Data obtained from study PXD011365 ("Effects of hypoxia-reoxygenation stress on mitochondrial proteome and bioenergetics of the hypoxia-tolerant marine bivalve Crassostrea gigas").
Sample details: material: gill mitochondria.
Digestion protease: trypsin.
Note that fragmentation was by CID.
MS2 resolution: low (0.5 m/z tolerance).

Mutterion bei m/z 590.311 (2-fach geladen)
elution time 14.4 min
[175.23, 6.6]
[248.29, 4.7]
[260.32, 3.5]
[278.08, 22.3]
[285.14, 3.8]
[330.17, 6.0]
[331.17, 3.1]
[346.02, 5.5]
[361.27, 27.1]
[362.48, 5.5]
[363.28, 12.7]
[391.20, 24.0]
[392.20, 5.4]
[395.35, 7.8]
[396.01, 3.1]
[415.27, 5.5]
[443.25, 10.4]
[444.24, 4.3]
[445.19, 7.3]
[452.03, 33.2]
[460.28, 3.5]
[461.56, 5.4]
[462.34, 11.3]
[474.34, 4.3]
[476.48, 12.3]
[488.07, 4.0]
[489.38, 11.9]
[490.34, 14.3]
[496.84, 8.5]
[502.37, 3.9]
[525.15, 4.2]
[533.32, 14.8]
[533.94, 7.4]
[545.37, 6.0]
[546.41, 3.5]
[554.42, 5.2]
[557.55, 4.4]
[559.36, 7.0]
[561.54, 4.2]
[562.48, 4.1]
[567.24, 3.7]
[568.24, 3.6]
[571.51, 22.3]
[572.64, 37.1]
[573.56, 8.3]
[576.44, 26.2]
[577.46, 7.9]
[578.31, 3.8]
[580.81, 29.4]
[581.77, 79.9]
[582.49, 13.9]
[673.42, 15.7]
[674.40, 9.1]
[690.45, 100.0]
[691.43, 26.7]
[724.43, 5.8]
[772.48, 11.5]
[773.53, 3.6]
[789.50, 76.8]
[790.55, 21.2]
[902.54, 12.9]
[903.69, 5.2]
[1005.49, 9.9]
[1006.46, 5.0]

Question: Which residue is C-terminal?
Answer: The residue is arginine (R).

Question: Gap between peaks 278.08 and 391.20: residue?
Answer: A gap of 113.12 fits leucine or isoleucine (L/I), residue mass 113.08.

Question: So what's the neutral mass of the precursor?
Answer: Result 1178.607 Da; calc: (m/z − 1.00728) × 2.

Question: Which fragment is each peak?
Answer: 690.45: y6; 581.77: precursor-H2O++; 789.50: y7; 452.03: y8++; 361.27: y3; 691.43: b7; 576.44: y5; 391.20: b4; 278.08: b3; 790.55: y7 iso1; 673.42: b7-H2O or y6-NH3; 533.32: y9++; 490.34: b5; 902.54: y8; 363.28: a4; 489.38: y4; 772.48: y7-NH3; 462.34: a5; 1005.49: b10; 577.46: y5 iso1; 395.35: y7++; 559.36: y5-NH3; 175.23: y1; 392.20: b4 iso1; 903.69: y8 iso1; 1006.46: b10 iso1; 773.53: y7-NH3 iso1

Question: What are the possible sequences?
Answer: GGYLVNSKGER (prob. 0.99)